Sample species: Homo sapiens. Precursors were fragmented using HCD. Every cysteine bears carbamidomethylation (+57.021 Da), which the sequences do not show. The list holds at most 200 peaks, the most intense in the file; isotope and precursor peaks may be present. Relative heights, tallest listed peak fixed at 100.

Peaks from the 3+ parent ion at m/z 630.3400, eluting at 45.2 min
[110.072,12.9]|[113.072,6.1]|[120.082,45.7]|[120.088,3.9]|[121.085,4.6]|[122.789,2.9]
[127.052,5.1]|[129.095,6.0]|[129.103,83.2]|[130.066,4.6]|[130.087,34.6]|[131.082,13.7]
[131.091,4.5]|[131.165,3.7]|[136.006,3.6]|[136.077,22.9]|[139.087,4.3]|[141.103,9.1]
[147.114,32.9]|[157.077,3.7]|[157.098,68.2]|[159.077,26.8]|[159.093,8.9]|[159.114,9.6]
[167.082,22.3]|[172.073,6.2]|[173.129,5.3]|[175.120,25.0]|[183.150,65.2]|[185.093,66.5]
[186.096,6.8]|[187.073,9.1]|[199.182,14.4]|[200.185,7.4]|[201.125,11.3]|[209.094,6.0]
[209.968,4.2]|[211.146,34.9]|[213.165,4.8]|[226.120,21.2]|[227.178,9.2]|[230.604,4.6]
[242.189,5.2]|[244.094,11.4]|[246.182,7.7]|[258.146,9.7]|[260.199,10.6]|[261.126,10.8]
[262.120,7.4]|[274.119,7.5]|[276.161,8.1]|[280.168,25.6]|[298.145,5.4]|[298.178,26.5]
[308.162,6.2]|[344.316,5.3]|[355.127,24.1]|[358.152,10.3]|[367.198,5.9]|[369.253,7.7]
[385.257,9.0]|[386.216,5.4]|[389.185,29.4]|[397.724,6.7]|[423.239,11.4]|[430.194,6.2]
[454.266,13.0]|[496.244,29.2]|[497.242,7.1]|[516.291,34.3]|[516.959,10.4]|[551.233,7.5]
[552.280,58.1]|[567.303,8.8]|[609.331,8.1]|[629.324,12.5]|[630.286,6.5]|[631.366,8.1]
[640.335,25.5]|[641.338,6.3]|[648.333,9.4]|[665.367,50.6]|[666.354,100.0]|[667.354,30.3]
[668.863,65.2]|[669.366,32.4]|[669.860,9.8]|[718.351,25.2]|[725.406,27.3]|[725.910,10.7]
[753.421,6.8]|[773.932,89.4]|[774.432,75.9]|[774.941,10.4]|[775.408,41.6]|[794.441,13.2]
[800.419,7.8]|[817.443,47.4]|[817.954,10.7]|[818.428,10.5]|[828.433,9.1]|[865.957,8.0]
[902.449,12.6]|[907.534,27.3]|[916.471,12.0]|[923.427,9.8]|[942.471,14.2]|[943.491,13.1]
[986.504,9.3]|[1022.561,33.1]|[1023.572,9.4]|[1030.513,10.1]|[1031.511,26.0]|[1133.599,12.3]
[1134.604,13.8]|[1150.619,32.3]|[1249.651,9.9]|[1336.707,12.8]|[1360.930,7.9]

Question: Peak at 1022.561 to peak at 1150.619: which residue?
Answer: The spacing comes out at 128.058. That corresponds to glutamine (Q), residue mass 128.059.

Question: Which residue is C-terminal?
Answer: K (lysine).

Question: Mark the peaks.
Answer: y1 147.114; y2 276.161; y4 496.244; y5 609.331; y6 666.354; y7 794.441; y7++ 397.724; y8 907.534; y8++ 454.266; y9 1022.561; y10 1150.619; y12 1336.707; y12++ 668.863; y13++ 725.406; y14++ 773.932; y15++ 817.443; y16++ 865.957; b2 159.077; b7 640.335; y1-H2O 129.103; y1-NH3 130.087; y2-H2O 258.146; y2-NH3++ 130.066; y6-H2O 648.333; y10-NH3 1133.599; y10-NH3++ 567.303; a2 131.082; int(SPL-H2O) 280.168; int(SPL) 298.178; int(SVQD) 430.194; imm Y 136.077; y1-NH3 M+1 131.091; b7 M+1 641.338; y6 M+1 667.354; y12++ M+1 669.366; y13++ M+1 725.910; y14++ M+1 774.432; y14++ M+2 774.941; y9 M+1 1023.572; y10-NH3 M+1 1134.604

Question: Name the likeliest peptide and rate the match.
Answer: ASPSPLSVQDLKGLGYEK (very high, 99%)

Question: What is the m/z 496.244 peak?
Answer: mz=496.244; ion=y4; description=the last 4 residues (GYEK), charge 1+